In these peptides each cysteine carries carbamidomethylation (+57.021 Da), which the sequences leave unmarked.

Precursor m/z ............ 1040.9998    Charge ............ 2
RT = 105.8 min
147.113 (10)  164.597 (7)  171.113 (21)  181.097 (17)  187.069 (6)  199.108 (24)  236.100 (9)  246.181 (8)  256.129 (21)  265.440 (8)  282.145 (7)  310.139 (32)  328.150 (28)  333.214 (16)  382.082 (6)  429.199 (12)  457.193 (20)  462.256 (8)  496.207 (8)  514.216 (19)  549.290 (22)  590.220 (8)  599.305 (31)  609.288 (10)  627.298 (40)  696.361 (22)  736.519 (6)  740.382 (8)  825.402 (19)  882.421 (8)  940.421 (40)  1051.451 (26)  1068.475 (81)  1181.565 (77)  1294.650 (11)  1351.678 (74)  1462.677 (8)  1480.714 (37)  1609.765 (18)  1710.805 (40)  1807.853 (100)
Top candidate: SSVPTEEGLIQDEFSESVK
P(correct): 99%
Elemental formula: C89H141N21O36
Theoretical neutral mass: 2079.9848 Da
Precursor error: +0.1 ppm
Explained intensity: 88%
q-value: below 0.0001
Protein match: Leucyl-cystinyl aminopeptidase (Lnpep, P97629)
Precursor neutral mass: 2079.985 Da
Assigned peaks: 1807.853 y16, 1068.475 y9, 1181.565 y10, 1351.678 y12, 940.421 y8, 627.298 int PTEEGL, 1710.805 y15, 1480.714 y13, 310.139 int PTE-H2O, 328.150 int PTE, 1051.451 y9-NH3, 199.108 int PT, 696.361 y6, 549.290 y5, 171.113 int GL, 256.129 b3-H2O, 457.193 int PTEE, 825.402 y7, 514.216 int PTEEG, 1609.765 y14, 181.097 int PT-H2O, 333.214 y3, 429.199 int EEGL, 1294.650 y11, 147.113 y1, 246.181 y2, 462.256 y4, 882.421 b9-H2O

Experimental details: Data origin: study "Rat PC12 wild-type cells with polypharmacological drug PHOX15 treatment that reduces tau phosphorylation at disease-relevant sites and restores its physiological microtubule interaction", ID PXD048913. Taxonomy: Rattus norvegicus. The proteins had been digested by trypsin. Note that the instrument was Q Exactive.